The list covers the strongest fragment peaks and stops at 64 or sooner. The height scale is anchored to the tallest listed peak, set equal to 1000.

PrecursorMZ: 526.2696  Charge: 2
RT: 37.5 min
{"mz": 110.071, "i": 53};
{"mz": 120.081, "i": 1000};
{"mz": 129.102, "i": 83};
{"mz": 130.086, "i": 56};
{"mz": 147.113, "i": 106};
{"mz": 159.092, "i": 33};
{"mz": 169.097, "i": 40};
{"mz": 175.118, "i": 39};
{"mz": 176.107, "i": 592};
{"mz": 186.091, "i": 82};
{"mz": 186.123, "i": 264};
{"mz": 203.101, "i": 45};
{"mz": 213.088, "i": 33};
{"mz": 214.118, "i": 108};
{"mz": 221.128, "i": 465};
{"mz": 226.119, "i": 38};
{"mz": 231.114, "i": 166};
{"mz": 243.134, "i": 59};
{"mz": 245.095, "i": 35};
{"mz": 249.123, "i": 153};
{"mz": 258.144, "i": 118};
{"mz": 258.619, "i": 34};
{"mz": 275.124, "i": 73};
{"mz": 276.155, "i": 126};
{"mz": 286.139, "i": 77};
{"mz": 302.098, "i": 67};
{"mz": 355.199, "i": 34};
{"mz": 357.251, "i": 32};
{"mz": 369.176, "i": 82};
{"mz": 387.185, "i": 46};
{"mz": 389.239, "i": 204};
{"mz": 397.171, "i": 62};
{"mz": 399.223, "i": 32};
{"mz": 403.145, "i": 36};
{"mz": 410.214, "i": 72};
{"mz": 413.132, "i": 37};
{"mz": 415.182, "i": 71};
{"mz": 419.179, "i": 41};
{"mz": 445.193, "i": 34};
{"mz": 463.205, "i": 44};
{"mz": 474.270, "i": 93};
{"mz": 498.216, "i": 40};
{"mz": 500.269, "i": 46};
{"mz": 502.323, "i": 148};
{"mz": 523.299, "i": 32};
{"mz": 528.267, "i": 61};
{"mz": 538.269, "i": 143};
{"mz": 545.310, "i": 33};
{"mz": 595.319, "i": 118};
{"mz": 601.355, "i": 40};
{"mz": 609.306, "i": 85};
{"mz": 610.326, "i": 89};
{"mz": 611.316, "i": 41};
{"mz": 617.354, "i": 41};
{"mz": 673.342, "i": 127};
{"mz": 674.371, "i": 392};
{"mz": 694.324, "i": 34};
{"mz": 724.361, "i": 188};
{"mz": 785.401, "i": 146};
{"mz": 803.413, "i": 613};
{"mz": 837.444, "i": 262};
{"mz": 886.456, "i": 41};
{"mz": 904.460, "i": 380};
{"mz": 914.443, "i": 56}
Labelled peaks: 147.113 = y1+ +K; 276.155 = y2+ +E; 389.239 = y3+ +L; 502.323 = y4+ +I; 617.354 = y5+ +D; 674.371 = y6+ +G; 803.413 = y7+ +E; 904.460 = y8+ +T; 249.123 = b2+ +FT; 129.102 = y1-H2O+; 130.086 = y1-NH3+; 258.144 = y2-H2O+; 785.401 = y7-H2O+; 886.456 = y8-H2O+; 231.114 = b2-H2O+; 221.128 = a2+; 243.134 = int LE; 286.139 = int GDI; 302.098 = int EGD; 399.223 = int GDIL; 403.145 = int TEGD; 415.182 = int EGDI; 120.081 = imm F
Putative peptide: FTEGDILEK
Confidence: confident, 99%
Elemental formula: C47H74N10O17 | Monoisotopic mass: 1050.5233 Da | Mass error: +1.2 ppm | Bond coverage: 8 of 8 | From protein: Translation initiation factor eIF2B subunit beta (EIF2B2, P49770) | Organism: Homo sapiens | Measured neutral mass: 1050.525 Da

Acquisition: The sample was obtained from Homo sapiens. How were the ions fragmented? By HCD.